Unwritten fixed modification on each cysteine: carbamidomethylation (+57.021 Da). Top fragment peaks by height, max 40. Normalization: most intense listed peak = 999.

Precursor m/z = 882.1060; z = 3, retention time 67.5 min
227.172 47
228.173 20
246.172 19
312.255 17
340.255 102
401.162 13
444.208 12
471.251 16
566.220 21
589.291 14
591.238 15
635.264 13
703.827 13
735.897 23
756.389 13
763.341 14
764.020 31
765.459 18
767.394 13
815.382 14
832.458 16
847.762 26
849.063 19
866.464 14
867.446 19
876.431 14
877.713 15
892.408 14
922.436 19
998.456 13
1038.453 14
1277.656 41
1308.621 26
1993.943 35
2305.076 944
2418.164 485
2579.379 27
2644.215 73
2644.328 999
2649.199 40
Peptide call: LLLPVDNRIGDDFSNDCNIQVVK
Chance of being right: 60%
Precursor neutral mass: 2643.296 Da
Peak annotations:
227.172 47 b2+
228.173 20 unassigned
246.172 19 unassigned
312.255 17 unassigned
340.255 102 b3+
401.162 13 unassigned
444.208 12 unassigned
471.251 16 unassigned
566.220 21 unassigned
589.291 14 unassigned
591.238 15 unassigned
635.264 13 unassigned
703.827 13 unassigned
735.897 23 unassigned
756.389 13 unassigned
763.341 14 unassigned
764.020 31 unassigned
765.459 18 b7+
767.394 13 unassigned
815.382 14 unassigned
832.458 16 unassigned
847.762 26 unassigned
849.063 19 unassigned
866.464 14 unassigned
867.446 19 unassigned
876.431 14 precursor-NH3+++
877.713 15 unassigned
892.408 14 unassigned
922.436 19 unassigned
998.456 13 unassigned
1038.453 14 unassigned
1277.656 41 unassigned
1308.621 26 unassigned
1993.943 35 y17+
2305.076 944 y20+
2418.164 485 y21+
2579.379 27 unassigned
2644.215 73 unassigned
2644.328 999 precursor+
2649.199 40 unassigned

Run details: Enzyme: trypsin.